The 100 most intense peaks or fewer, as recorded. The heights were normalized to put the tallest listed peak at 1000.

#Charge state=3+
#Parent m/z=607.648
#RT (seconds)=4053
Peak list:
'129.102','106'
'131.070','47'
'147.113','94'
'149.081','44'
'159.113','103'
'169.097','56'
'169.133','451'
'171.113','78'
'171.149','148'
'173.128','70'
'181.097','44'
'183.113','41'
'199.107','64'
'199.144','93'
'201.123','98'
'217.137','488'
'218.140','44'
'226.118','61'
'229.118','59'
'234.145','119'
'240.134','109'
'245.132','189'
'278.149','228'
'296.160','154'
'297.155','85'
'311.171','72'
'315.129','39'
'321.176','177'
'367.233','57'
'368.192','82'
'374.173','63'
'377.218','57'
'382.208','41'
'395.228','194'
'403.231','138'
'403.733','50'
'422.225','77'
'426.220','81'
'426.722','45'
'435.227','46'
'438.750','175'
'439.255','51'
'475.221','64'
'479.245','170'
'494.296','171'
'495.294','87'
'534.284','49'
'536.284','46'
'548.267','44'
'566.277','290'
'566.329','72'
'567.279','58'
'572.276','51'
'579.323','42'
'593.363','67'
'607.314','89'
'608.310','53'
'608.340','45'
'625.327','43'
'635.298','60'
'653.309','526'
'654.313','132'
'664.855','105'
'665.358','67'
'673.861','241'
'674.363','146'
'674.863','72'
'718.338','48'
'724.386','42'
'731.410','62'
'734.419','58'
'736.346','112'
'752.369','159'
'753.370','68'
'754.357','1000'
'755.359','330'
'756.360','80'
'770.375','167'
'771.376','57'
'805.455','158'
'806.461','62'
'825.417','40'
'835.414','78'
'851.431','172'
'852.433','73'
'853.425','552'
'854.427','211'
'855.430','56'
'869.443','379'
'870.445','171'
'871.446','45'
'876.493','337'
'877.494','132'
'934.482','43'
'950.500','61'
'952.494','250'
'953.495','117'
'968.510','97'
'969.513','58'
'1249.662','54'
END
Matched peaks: y8 754.357, y9 853.425, y7 653.309, a2 217.137, b8 869.443, y8 13C 755.359, y6 566.277, y10 952.494, y14 2+ 673.861, int. TPP-H2O 278.149, y9 13C 854.427, int. PPTV 395.228, b2 245.132, y3 321.176, b8-H2O 851.431, int. PPTVV 494.296, b8 13C 870.445, y5 479.245, b7 770.375, b7-H2O 752.369, int. TPP 296.160, int. VV-CO 171.149, y14 2+ 13C 674.363, y7 13C 654.313, y2 234.145, y10 13C 953.495, y8-H2O 736.346, y1-H2O 129.102, y14-H2O 2+ 664.855, int. TV 201.123, b9 968.510, y1 147.113, int. VV 199.144, y8 13C2 756.360, int. TP-CO 171.113, y9-H2O 835.414, y4 422.225, b8-H2O 13C 852.433, y14 2+ 13C2 674.863, int. TV-CO 173.128, b7-H2O 13C 753.370, int. PPTVVV 593.363, y14-H2O 2+ 13C 665.358, int. TP 199.107, b4 475.221, b3 374.173, b9-H2O 950.500, y7-H2O 635.298, y6 13C 567.279, b9 13C 969.513, b7 13C 771.376, y9 13C2 855.430, y13 1249.662, b5 572.276, b8 13C2 871.446, a2 13C 218.140, int. TP-H2O 181.097, y6-H2O 548.267, y10-H2O 934.482, y15 2+ 724.386, int. TV-H2O 183.113
Match: LMETPPTVVVTSSGTSSK, very high
Elemental formula: C77H133N19O29S
Calculated monoisotopic mass: 1819.9237 Da
Explained intensity: 73%
Backbone bonds with an ion: 15 of 17
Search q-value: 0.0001

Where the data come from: The sample originates from Marchantia polymorpha. The proteins were cleaved with trypsin. Mass spectrometer: Orbitrap Exploris 480. Fragmentation method: HCD.